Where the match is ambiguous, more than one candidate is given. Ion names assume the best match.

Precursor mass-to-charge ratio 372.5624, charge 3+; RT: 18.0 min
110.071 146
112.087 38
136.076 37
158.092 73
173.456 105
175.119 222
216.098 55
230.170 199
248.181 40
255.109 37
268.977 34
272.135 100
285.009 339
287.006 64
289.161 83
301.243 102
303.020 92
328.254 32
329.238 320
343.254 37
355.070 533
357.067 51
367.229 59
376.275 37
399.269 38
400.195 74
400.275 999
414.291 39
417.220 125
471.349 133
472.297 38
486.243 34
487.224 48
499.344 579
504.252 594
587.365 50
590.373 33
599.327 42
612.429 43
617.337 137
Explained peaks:
112.087	R-NH3 immonium
158.092	y1-NH3
175.119	y1
216.098	int. SQ
230.170	tag ion
272.135	y2-NH3
289.161	y2
301.243	a1
329.238	b1
400.195	y3-NH3
400.275	b2
417.220	y3
471.349	a3
486.243	y4-H2O
487.224	y4-NH3
499.344	b3
504.252	y4
599.327	y5-H2O
612.429	b4
617.337	y5
Ranked matches:
- [TMT6plex]-VAVLSQNR, probability 99%
Modifications: a TMT 6/10/11-plex tag on the N-terminus | Calculated mass: 1114.6661 Da | Error: -0.7 ppm | Source protein: Acetyl-CoA acetyltransferase, cytosolic (ACAT2, Q9BWD1) | Position in protein: 181-188 | Organism: Homo sapiens | Observed mass: 1114.665 Da | Residues whose order the peaks leave open: none

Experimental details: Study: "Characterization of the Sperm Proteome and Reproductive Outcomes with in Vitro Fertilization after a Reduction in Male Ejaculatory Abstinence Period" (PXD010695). The sample was taken from Homo sapiens. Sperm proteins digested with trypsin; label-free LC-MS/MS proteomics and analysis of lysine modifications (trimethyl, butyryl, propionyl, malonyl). Sample details: material: sperm from semen; clinical group: normal. Protein cleavage by trypsin. MS/MS on Orbitrap Fusion, fragmentation by HCD.